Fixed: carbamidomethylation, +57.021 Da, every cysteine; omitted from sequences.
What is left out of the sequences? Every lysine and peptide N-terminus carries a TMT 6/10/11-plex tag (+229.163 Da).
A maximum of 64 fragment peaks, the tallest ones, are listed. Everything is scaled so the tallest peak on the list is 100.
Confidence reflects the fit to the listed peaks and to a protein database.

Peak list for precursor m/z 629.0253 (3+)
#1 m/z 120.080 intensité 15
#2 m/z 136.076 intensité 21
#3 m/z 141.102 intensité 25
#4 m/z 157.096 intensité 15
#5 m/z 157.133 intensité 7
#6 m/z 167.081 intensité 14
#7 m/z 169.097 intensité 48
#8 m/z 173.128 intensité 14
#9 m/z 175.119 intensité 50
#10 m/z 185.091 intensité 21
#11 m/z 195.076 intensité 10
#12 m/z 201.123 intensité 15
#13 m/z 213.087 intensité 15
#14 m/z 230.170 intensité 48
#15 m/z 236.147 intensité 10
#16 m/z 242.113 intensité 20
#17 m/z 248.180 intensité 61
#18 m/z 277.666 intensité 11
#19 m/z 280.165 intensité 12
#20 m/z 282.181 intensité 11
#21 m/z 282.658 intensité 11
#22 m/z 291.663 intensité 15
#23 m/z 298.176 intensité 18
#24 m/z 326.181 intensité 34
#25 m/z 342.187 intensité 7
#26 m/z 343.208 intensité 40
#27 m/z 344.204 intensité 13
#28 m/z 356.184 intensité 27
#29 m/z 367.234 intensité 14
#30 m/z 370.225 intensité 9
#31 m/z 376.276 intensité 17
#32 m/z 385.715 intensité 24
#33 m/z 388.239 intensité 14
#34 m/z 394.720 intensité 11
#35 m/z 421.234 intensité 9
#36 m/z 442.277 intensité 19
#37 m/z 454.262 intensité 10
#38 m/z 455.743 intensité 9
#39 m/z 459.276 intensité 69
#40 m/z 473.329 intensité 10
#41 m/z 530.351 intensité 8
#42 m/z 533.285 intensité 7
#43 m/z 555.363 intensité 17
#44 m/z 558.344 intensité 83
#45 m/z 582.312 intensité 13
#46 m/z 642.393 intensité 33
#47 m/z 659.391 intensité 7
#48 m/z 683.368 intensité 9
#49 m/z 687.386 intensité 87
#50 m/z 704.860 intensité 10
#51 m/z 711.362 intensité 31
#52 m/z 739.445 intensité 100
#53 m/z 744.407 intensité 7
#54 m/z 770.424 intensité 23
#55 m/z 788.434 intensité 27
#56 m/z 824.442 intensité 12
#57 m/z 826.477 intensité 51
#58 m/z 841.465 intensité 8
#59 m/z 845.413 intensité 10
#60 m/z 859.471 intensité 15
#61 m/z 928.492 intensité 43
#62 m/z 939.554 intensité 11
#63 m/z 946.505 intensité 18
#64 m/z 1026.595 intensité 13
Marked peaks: 141.102: internal PA-CO; 157.096: internal SP-CO; 167.081: internal SP-H2O; 169.097: internal PA; 173.128: internal SL-CO; 175.119: y1; 185.091: internal SP; 201.123: internal SL; 230.170: cleaved tag; 280.165: internal LSP-H2O; 298.176: internal LSP; 326.181: y3-NH3; 343.208: y3; 370.225: y7 2+; 388.239: b2; 442.277: y4; 459.276: b3; 530.351: a4; 555.363: y5; 558.344: b4; 642.393: y6; 659.391: a5; 687.386: b5; 739.445: y7; 770.424: b6-H2O; 788.434: b6; 826.477: y8; 841.465: b7-H2O; 859.471: b7; 928.492: b8-H2O; 939.554: y9; 946.505: b8; 1026.595: y10
Candidate: SAAVETASLSPSLVPAR
Assignment confidence: high
Modified residues: only the fixed ones
Precursor mass error: +1.1 ppm
Matched intensity: 69%
Protein match: Protein CLEC16A (CLEC16A, Q2KHT3)
Location: 971-987
Measured neutral mass: 1884.054 Da

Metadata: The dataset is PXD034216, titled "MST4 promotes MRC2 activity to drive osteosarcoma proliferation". Source species: Homo sapiens. Experimental condition: strain: SaOS-2; material: osteosarcoma cells; tmt mix: MST4 overexpression and empty vector control, three replicates each. Proteins were cut into peptides with trypsin. The fragmentation method was HCD, and the measurements were made on Orbitrap Fusion.